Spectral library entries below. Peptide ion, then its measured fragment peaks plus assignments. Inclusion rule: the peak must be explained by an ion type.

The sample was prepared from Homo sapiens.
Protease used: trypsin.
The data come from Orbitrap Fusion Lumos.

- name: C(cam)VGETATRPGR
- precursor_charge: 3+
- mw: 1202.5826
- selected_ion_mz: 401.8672
472.748 / 100.0 = y(9)^2+
232.110 / 54.9 = a(2)
175.118 / 23.9 = y(1)
157.096 / 20.6 = int. VG
522.283 / 19.9 = y(10)^2+
379.717 / 18.7 = y(7)^2+
329.192 / 16.6 = y(3)
133.042 / 15.1 = a(1)
430.240 / 12.5 = int. TATR
129.101 / 8.5 = int. VG-CO
187.070 / 7.5 = int. GE
232.139 / 7.5 = y(2)
569.315 / 6.9 = y(5)-NH3
741.397 / 6.4 = y(7)-NH3
159.076 / 6.3 = int. GE-CO
463.743 / 5.2 = y(9)-H2O^2+
640.355 / 4.9 = y(6)-NH3
395.865 / 4.0 = precursor-H2O^3+
435.232 / 3.9 = y(8)-H2O^2+
260.106 / 3.8 = b(2)
444.234 / 3.5 = y(8)^2+
312.163 / 3.4 = y(3)-NH3
288.120 / 2.9 = int. GET
112.086 / 2.6 = imm R-NH3
Probability correct: 99%

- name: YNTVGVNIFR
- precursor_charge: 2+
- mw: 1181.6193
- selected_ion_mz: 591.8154
705.403 / 100.0 = y(6)
905.517 / 50.0 = y(8)
136.075 / 48.9 = imm Y
804.472 / 41.5 = y(7)
278.112 / 34.0 = b(2)
361.151 / 20.4 = b(3)-H2O
549.313 / 14.1 = y(4)
379.162 / 13.1 = b(3)
261.086 / 11.8 = b(2)-NH3
175.118 / 9.4 = y(1)
648.383 / 9.4 = y(5)
1019.555 / 9.3 = y(9)
173.128 / 6.8 = int. TV-CO
120.080 / 5.8 = imm F
216.098 / 5.4 = int. NT
322.190 / 4.9 = y(2)
201.122 / 4.9 = int. TV
250.117 / 4.7 = a(2)
1002.529 / 4.6 = y(9)-NH3
583.302 / 4.3 = precursor-NH3^2+
271.140 / 3.9 = int. GVN
351.166 / 3.9 = a(3)
183.112 / 3.0 = int. TV-H2O
Probability correct: 99%

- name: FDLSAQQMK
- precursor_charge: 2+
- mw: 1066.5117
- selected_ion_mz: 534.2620
120.080 / 100.0 = imm F
692.339 / 61.6 = y(6)
805.420 / 46.5 = y(7)
263.102 / 39.1 = b(2)
147.112 / 27.2 = y(1)
129.102 / 25.7 = y(1)-H2O
920.450 / 24.9 = y(8)
235.107 / 23.8 = a(2)
605.309 / 20.5 = y(5)
104.052 / 17.9 = imm M
130.086 / 17.4 = y(1)-NH3
406.212 / 8.8 = y(3)
Probability correct: 99%